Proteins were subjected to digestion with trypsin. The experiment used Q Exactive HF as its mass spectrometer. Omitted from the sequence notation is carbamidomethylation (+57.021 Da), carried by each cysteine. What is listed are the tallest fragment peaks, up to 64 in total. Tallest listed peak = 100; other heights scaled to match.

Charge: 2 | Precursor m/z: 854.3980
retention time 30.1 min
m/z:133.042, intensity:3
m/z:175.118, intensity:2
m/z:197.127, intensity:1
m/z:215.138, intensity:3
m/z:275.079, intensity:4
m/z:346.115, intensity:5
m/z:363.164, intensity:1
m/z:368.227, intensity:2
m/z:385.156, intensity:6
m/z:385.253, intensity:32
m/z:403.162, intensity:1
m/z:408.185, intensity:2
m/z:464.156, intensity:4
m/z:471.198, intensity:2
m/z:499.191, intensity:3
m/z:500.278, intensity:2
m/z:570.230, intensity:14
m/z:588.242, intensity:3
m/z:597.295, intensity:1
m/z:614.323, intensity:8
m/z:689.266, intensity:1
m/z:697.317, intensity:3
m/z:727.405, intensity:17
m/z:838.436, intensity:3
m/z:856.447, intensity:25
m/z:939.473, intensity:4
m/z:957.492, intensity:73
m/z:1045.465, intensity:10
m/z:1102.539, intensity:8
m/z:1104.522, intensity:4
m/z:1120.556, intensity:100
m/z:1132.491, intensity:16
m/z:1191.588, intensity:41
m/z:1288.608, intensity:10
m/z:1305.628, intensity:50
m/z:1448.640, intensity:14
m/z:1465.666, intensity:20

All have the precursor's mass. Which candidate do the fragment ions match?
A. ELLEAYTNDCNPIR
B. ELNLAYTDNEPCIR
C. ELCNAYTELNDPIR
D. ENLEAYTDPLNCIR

C, that is, ELCNAYTELNDPIR. The matched b and y ions number 3 for A, 2 for B, 13 for C and 1 for D.

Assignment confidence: 0.99
Assigned peaks: 133.04 -> immonium C(cam), 175.12 -> y1+, 215.14 -> a2+, 275.08 -> internal CN, 346.12 -> internal CNA, 368.23 -> y3-NH3+, 385.25 -> y3+, 403.16 -> b3+, 499.19 -> b4-H2O+, 500.28 -> y4+, 570.23 -> b5-H2O+, 588.24 -> b5+, 597.30 -> y5-NH3+, 614.32 -> y5+, 727.41 -> y6+, 838.44 -> y7-H2O+, 856.45 -> y7+, 957.49 -> y8+, 1102.54 -> y9-H2O+, 1120.56 -> y9+, 1191.59 -> y10+, 1288.61 -> y11-NH3+, 1305.63 -> y11+, 1448.64 -> y12-NH3+, 1465.67 -> y12+